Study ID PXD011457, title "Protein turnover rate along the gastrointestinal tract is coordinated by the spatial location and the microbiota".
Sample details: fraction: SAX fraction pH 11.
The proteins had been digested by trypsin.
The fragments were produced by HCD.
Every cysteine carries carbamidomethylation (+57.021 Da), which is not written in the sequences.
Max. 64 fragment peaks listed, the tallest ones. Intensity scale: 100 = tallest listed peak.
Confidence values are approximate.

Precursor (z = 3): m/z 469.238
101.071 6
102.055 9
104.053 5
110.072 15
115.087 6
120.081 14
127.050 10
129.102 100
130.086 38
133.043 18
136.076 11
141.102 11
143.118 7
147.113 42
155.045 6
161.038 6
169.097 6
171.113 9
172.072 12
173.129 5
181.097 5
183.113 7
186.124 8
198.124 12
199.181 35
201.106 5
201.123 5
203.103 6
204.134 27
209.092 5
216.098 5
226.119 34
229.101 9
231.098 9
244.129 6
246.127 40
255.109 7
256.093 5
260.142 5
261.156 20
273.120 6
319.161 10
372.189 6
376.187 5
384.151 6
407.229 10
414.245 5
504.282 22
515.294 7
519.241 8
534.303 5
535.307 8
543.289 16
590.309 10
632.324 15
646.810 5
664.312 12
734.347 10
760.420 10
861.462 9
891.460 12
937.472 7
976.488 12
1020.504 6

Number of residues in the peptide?
The peptide is 12 residues long.

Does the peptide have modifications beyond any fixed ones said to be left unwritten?
No modifications to list.

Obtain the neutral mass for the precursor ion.
1404.692 Da, from (m/z − 1.00728) × 3.

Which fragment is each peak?
147.113 = y1+, 261.156 = y2+, 519.241 = y4+, 632.324 = y5+, 760.420 = y6+, 891.460 = y7+, 1020.504 = y8+, 646.810 = y11++, 171.113 = b2+, 129.102 = y1-H2O+, 130.086 = y1-NH3+, 244.129 = y2-NH3+, 372.189 = y3-H2O+, 143.118 = a2+, 255.109 = internal-GNT-H2O, 273.120 = internal-GNT, 102.055 = Imm-E, 104.053 = Imm-M

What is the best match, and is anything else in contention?
IGNTEMKLEENK (high)

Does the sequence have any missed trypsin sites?
Yes: after K7 (1 in all).

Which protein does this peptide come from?
B-cell receptor-associated protein 31 (Bcap31, Q61335), residues 170 to 181.